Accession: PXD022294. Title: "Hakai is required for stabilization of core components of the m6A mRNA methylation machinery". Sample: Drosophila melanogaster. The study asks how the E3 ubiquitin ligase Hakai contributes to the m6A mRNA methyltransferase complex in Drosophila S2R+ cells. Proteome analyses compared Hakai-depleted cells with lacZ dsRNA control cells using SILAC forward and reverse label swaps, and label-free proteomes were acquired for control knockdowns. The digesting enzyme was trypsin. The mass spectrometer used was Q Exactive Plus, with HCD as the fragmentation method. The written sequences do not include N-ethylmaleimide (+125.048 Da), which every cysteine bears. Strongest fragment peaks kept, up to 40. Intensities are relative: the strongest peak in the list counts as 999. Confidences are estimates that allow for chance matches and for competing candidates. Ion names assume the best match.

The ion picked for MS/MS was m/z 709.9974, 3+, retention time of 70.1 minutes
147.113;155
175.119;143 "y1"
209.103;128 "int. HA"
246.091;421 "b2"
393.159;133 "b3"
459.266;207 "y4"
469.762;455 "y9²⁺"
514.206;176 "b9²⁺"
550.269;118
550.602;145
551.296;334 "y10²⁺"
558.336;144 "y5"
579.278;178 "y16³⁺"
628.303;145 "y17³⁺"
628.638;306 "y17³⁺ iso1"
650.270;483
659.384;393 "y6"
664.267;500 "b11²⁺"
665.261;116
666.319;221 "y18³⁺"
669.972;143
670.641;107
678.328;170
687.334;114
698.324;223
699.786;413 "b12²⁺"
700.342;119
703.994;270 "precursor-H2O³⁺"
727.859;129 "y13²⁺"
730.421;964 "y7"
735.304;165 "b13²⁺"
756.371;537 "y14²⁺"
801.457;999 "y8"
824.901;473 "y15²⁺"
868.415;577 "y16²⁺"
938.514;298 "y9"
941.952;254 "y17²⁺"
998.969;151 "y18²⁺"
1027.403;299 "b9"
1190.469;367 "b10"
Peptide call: MNFSHGSHEYHAATVANVR
Probability: 99%
Molecular formula: C91H134N30O28S
Calculated mass: 2126.9705 Da
Explained intensity: 84%
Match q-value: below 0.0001
Protein: Pyruvate kinase (Pyk, O62619)
Protein's organism: Drosophila melanogaster
Stretches of unproven order: S7-E9, A16-V18